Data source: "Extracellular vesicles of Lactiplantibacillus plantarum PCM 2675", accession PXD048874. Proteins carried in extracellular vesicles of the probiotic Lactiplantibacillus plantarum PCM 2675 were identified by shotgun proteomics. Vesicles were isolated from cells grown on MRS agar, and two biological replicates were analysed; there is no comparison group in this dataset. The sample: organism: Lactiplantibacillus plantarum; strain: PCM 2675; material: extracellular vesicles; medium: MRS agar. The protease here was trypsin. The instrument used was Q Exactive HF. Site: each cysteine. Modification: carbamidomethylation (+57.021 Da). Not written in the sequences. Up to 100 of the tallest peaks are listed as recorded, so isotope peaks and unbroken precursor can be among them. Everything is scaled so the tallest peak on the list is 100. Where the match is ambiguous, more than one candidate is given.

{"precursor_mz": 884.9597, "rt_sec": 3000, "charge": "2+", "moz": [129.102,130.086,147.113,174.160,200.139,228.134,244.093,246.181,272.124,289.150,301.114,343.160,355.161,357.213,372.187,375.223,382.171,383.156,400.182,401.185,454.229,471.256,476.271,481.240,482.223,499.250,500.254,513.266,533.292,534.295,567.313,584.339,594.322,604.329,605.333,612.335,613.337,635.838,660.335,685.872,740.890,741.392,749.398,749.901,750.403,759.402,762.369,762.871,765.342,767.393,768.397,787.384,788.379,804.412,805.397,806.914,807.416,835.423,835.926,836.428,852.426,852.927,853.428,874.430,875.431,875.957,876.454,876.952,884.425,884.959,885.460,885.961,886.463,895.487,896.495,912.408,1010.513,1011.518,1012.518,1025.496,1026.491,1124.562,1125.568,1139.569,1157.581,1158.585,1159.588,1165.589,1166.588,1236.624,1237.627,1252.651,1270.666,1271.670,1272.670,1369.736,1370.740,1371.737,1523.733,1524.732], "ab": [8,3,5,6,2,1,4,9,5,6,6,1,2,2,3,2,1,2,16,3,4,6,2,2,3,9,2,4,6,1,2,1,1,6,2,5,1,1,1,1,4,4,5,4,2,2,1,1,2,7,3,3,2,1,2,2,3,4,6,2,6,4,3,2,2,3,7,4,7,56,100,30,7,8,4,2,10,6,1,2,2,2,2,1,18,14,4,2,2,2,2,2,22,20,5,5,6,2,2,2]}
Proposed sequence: VGDQVLFDKYAGTEVK (almost certain, 99%)
Modified residues: none | Molecular formula: C80H125N19O26 | Monoisotopic mass: 1767.9043 Da | Intensity explained: 87% | Bonds covered: 15 of 15 | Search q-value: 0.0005 | Precursor neutral mass: 1767.905 Da
Identified fragments:
ion	m/z
y1	147.113
y2	246.181
y3	375.223
y4	476.271
y5	533.292
y6	604.329
y7	767.393
y8	895.487
y9	1010.513
y10	1157.581
y11	1270.666
y11^2	635.838
y12	1369.736
y13^2	749.398
y14^2	806.914
y15^2	835.423
b3	272.124
b4	400.182
b5	499.250
b6	612.335
b7	759.402
b8	874.430
b10	1165.589
b11	1236.624
b14	1523.733
b14^2	762.369
y1-NH3	130.086
y3-H2O	357.213
y10-H2O	1139.569
y11-H2O	1252.651
y13-NH3^2	740.890
b4-H2O	382.171
b4-NH3	383.156
b5-H2O	481.240
b5-NH3	482.223
b6-H2O	594.322
b7-H2O	741.392
a2	129.102
a4	372.187
a5	471.256
a6	584.339
precursor-H2O^2	875.957
precursor^2	884.959
int(QV-CO)	200.139
int(QV)	228.134
int(DQ)	244.093
int(GDQ)	301.114
int(DQV)	343.160
b4 iso1	401.185
b5 iso1	500.254
y5 iso1	534.295
y6 iso1	605.333
b6 iso1	613.337
y13^2 iso1	749.901
y13^2 iso2	750.403
b14^2 iso1	762.871
y7 iso1	768.397
y14^2 iso1	807.416
y15^2 iso1	835.926
y15^2 iso2	836.428
b8 iso1	875.431
precursor^2 iso1	885.460
precursor^2 iso2	885.961
precursor^2 iso3	886.463
y8 iso1	896.495
y9 iso1	1011.518
y9 iso2	1012.518
y10 iso1	1158.585
y10 iso2	1159.588
b10 iso1	1166.588
b11 iso1	1237.627
y11 iso1	1271.670
y11 iso2	1272.670
y12 iso1	1370.740
y12 iso2	1371.737
b14 iso1	1524.732